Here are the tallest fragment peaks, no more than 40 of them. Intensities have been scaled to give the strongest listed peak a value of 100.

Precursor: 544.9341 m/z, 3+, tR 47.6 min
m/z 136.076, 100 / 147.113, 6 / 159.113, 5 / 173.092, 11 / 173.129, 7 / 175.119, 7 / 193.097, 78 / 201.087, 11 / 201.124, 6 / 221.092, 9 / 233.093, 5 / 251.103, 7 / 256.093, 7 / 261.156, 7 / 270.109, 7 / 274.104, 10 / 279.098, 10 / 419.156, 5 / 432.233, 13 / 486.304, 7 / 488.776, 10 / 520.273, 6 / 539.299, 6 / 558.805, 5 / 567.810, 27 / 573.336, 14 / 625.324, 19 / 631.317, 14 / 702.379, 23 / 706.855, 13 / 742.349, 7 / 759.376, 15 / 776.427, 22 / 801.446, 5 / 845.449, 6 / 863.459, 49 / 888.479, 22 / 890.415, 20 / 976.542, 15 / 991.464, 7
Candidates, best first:
* GYYDGTLSGGK[+14.0157]GTTGGK (85%)
Elemental formula: C70H109N19O26; Precursor mass error: +0.8 ppm; Cleavages seen: 10 of 16; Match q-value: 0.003; Source protein: Autotransporter domain-containing protein (HMPREF0397_1414, D5RDX9); Species: Fusobacterium nucleatum; Measured neutral mass: 1631.780 Da
Identified fragments: 136.076 imm. Y | 147.113 y1 | 173.092 y4-NH3²⁺ | 173.129 int(LS-CO) | 193.097 a2 | 201.124 int(LS) | 221.092 b2 | 251.103 int(YD-CO) | 256.093 int(DGT-H2O) | 261.156 y3 | 274.104 int(DGT) | 279.098 int(YD) | 432.233 y10²⁺ | 488.776 y11²⁺ | 520.273 y6 | 539.299 y12²⁺ | 558.805 y13-H2O²⁺ | 567.810 y13²⁺ | 625.324 y14²⁺ | 702.379 y8-NH3 | 706.855 y15²⁺ | 776.427 y9 | 845.449 y10-H2O | 863.459 y10 | 976.542 y11

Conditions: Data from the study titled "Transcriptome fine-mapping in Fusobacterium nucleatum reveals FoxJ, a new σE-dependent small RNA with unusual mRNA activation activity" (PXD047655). Organism(s): Fusobacterium nucleatum subsp. nucleatum ATCC 23726. Sample details: strain: ATCC 23726; material: cells; genome: NZ_CP028109.1. Cleaved with trypsin. Instrument: Orbitrap Fusion, HCD.